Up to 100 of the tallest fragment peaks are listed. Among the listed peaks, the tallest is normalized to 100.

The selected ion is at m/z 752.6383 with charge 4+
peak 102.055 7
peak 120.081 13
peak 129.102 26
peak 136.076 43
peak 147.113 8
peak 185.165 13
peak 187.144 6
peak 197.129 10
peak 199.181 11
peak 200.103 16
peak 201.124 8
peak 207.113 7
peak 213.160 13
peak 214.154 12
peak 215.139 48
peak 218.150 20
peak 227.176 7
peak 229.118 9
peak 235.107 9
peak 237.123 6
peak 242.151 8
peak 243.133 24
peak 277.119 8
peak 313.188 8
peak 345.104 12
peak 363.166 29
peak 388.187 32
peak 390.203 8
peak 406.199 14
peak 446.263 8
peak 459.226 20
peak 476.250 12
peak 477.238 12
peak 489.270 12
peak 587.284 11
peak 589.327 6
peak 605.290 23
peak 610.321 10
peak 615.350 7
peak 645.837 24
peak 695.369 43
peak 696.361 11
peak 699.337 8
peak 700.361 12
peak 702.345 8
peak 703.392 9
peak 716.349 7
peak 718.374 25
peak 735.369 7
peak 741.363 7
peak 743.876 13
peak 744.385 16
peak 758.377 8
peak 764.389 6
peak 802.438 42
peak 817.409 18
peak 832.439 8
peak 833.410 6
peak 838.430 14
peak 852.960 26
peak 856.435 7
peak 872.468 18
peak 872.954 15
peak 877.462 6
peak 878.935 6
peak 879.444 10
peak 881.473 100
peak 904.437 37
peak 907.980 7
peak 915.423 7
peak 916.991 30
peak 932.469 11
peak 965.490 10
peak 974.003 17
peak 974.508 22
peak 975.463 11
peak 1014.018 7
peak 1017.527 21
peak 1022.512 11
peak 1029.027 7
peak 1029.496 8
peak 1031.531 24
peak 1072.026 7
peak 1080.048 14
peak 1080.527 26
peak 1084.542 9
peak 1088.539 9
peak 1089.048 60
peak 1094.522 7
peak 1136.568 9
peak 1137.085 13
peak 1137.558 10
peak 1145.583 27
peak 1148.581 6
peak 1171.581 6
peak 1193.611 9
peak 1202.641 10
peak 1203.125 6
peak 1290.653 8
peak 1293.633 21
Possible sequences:
* EIYAQIIDDNAGTTLVAASSRDKELDAK: high
Modifications: none
Elemental formula: C128H211N35O48
Theoretical neutral mass: 3006.5146 Da
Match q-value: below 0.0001
Species: Cellulophaga lytica
Measured neutral mass: 3006.524 Da
Matched peaks:
147.113	y1
218.150	y2
446.263	y4
703.392	y6
974.508	y8
1148.581	y10
610.321	y11^2
1290.653	y12
645.837	y12^2
695.369	y13^2
802.438	y15^2
852.960	y16^2
881.473	y17^2
916.991	y18^2
974.003	y19^2
1031.531	y20^2
1089.048	y21^2
1145.583	y22^2
243.133	b2
406.199	b3
477.238	b4
605.290	b5
718.374	b6
129.102	y1-18
201.124	y2-17
872.468	y17-18^2
872.954	y17-17^2
907.980	y18-18^2
965.490	y19-17^2
1022.512	y20-18^2
1080.048	y21-18^2
1080.527	y21-17^2
1136.568	y22-18^2
1137.085	y22-17^2
1193.611	y23-17^2
388.187	b3-18
459.226	b4-18
587.284	b5-18
700.361	b6-18
102.055	a1
215.139	a2
199.181	internal II-28
200.103	internal AQ
207.113	internal YA-28
214.154	internal QI-28
227.176	internal II
229.118	internal ID
235.107	internal YA
242.151	internal QI
313.188	internal AQI
345.104	internal DDN
363.166	internal YAQ
476.250	internal IYAQ
136.076	imm(Y)
Probably co-isolated: LVFEISSDGSINPK (2+), giving b2 213.160, b4 489.270, y6 615.350, y8 817.409, y9 904.437, y10 1017.527, y12 1293.633

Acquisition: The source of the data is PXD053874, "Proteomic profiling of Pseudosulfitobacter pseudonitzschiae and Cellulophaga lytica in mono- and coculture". The study covers Cellulophaga lytica and Pseudosulfitobacter pseudonitzschiae. Sample details: material: cells from agar colonies; medium: RMAR agar (1.2% agar). Enzyme: trypsin. Spectra were acquired by HCD fragmentation; the instrument was Orbitrap Exploris 480.